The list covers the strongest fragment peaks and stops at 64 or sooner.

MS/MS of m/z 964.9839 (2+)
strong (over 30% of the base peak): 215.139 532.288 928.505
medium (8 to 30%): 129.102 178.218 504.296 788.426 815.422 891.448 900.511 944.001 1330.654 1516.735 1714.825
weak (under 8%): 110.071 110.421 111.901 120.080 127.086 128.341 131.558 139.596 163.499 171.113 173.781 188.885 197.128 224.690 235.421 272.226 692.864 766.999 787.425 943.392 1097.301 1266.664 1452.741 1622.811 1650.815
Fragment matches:
215.14  y2 +PV
532.29  b5
815.42  b7 +PW
928.51  b8 +L
1330.65  b12
1516.74  b14 +EG
1714.83  b16 +PT
1266.66  b12-CH4SO
197.13  a2
504.30  a5
787.43  a7
900.51  a8
171.11  int. LG
110.07  Imm-H
Rank 1: [-17.0265]-QLGLHPWLPSAM[+15.9949]EGPTPV
Probability: 90%
Runners-up: none in contention
Modifications: cyclisation to pyroglutamate on the N-terminus and oxidation on M12
Molecular formula: C89H133N21O25S
Error: +1.6 ppm
Matched intensity: 63%
Cleavages seen: 6 of 17
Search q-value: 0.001
Protein match: NADH-ubiquinone oxidoreductase chain 5 (MT-ND5, P03915)
Residues: 226-243
Protein's organism: Homo sapiens
Neutral mass: 1927.953 Da
Residues the ladder does not order: Q1-H5, P6-W7, P9-M12, E13-G14, P15-T16, P17-V18

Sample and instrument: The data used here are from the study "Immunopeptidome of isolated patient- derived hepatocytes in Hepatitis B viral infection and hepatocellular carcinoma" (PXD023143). Organism: Homo sapiens. Recorded for this sample: extract: HLA-I bound peptides (immunoprecipitation). There was no protease digestion in this experiment. MS/MS on Orbitrap Fusion Lumos, fragmentation by HCD.